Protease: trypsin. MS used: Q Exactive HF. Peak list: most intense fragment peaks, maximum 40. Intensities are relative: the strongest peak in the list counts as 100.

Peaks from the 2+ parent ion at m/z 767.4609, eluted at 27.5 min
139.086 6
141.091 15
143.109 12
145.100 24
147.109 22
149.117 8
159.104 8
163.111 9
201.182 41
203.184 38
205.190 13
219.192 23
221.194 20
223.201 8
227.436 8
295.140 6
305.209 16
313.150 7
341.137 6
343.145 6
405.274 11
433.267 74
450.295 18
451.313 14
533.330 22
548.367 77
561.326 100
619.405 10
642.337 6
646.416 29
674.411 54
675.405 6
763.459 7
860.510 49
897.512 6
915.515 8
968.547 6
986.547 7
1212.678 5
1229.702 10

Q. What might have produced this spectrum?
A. (itraq8)-QQLPGSAPK(itraq8)
Probability: 99%

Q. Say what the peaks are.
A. 561.326 -> b2+, 548.367 -> y2+, 433.267 -> b1+, 674.411 -> b3+, 860.510 -> y6+, 646.416 -> a3+, 533.330 -> a2+, 305.209 -> intact tag, 451.313 -> y1+, 405.274 -> a1+, 619.405 -> y3+, 915.515 -> b6+, 763.459 -> y5+, 986.547 -> b7+, 313.150 -> internal PGSA, 897.512 -> b6-H2O+, 968.547 -> b7-H2O+

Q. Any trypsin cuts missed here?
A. No, none.

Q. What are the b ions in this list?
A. b1, b2, b3, b6 and b7.

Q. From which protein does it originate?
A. Ig-like domain-containing protein (A0A452DPJ3), residues 58 to 66 (not unique: other genes encoding it, 7).